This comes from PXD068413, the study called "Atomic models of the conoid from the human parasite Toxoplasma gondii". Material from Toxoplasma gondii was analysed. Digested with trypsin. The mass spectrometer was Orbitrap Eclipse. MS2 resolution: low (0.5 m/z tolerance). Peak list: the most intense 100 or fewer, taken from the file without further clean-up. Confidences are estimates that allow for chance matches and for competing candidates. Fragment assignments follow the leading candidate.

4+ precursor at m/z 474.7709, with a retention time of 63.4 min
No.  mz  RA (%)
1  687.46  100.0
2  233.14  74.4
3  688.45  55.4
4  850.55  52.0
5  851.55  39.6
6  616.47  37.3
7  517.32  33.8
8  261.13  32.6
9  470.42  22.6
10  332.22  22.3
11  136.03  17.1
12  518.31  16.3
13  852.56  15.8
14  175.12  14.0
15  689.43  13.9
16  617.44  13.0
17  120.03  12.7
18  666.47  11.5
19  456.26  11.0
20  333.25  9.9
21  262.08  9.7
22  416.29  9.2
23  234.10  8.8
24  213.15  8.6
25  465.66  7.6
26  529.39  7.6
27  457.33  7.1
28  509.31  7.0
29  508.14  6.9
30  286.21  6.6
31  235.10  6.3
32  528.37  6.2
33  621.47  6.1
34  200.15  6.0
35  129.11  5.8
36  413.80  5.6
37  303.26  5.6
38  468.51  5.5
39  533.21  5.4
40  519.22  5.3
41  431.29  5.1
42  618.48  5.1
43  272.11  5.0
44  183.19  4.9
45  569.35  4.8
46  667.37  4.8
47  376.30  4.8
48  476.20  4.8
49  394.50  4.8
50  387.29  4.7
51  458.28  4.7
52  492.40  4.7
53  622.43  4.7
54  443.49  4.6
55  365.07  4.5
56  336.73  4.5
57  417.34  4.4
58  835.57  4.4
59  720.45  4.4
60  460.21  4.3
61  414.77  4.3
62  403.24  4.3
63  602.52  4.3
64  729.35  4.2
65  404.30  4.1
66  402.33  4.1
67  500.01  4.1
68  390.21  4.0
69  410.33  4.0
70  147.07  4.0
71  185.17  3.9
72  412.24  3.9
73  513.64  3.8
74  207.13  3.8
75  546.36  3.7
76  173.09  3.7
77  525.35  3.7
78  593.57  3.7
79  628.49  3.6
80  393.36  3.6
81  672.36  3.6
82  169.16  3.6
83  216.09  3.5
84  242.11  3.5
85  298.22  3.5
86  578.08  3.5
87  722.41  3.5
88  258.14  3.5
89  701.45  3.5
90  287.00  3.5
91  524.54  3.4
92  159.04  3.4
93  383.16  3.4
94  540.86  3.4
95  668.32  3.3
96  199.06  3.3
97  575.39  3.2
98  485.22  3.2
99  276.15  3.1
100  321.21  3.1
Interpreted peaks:
| m/z | ion |
|---|---|
| 175.12 | y1 |
| 272.11 | y2 |
| 456.26 | y4 |
| 569.35 | y5 |
| 666.47 | y6 |
| 729.35 | b6 |
| 120.03 | imm F |
| 667.37 | y6 M+1 |
Sequence: FHPHPLPLPPPPLSPPR 99%
Chemical formula: C93H138N24O19; Precursor mass error: -1.3 ppm; Bond coverage: 6 of 16; Protein match: Uncharacterized protein (TGME49_223500, S8EU00); Species: Toxoplasma gondii